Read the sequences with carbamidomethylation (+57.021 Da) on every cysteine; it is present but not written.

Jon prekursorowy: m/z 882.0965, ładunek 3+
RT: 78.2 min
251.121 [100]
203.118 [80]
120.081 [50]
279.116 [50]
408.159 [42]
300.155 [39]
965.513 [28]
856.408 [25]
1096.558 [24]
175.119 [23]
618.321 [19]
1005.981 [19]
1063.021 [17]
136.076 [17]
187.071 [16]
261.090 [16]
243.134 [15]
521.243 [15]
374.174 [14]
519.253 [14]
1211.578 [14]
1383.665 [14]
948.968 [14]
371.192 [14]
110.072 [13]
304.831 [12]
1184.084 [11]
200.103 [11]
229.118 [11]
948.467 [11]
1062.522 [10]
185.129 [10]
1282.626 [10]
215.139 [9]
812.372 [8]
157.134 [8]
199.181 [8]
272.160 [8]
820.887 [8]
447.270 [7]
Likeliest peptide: FMELIDALAQETADMPLHVQTDR - 0.99
Modifications: none
Theoretical neutral mass: 2643.2673 Da
Share of listed intensity explained: 84%
Bond coverage: 15 of 22
Organism: Escherichia coli
Order not shown by the fragments: F1-M2, A7-L8, Q10-E11, P16-H18, Q20-D22
Ion assignments: a2 at 251.121; F immonium at 120.081; b2 at 279.116; b3 at 408.159; int(IDA) at 300.155; y8 at 965.513; y15^2 at 856.408; y9 at 1096.558; y1 at 175.119; y5 at 618.321; y18^2 at 1005.981; y19^2 iso1 at 1063.021; int(DA) at 187.071; int(ME) at 261.090; int(EL) at 243.134; b4 at 521.243; int(MEL) at 374.174; y4 at 519.253; y10 at 1211.578; y12 at 1383.665; y17^2 iso1 at 948.968; int(DALA) at 371.192; H immonium at 110.072; int(AQ) at 200.103; int(ID) at 229.118; y17^2 at 948.467; y19^2 at 1062.522; int(AL) at 185.129; y11 at 1282.626; int(EL-28) at 215.139; y14-17^2 at 812.372; int(AL-28) at 157.134; y14^2 at 820.887; int(PLHV) at 447.270

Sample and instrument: Species sampled: Escherichia coli. Experimental condition: strain: K-12 BW25113; material: cell lysate (soluble high molecular weight proteome); treatment: crosslinked with disuccinimidyl suberate; extract: SEC fractions pooled, SCX and hSAX fractionation; fraction: SCX 18, hSAX 10. Proteolysis: trypsin. Spectra were acquired on Q Exactive.